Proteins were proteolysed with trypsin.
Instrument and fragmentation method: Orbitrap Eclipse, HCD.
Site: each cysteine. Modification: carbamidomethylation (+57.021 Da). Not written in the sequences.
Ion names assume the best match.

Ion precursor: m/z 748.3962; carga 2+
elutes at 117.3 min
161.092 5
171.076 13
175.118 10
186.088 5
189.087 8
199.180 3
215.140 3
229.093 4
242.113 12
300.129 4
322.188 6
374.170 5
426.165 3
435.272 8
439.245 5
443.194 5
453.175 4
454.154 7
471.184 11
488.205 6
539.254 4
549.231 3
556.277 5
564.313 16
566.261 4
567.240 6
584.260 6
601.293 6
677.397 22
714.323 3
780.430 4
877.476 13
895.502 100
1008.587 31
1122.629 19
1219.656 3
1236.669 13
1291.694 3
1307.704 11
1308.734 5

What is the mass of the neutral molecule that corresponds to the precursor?
1494.778 Da, where the mass equals 2 times (m/z − 1.00728).

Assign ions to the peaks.
y1 175.118, y2 322.188, y3 435.272, y4 564.313, y5 677.397, y7 895.502, y8 1008.587, y9 1122.629, y10 1236.669, y11 1307.704, b2 189.087, b4 374.170, b5 488.205, b6 601.293, y7-H2O^2 439.245, y10-NH3 1219.656, b2-H2O 171.076, b3-H2O 242.113, b5-NH3 471.184, b6-NH3 584.260, a2 161.092, AN internal 186.088, NN internal 229.093, ANN internal 300.129

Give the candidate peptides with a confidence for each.
STANNLFALELFR - high, 99%

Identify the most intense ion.
mz=895.502; ion=y7; description=the last 7 residues (FALELFR), charge 1+

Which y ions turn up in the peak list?
y1, y2, y3, y4, y5, y7, y8, y9, y10 and y11.

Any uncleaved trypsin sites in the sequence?
No site was missed.

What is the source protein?
Leukocyte elastase inhibitor (Serpinb1, G3GWX6), residues 5 to 17.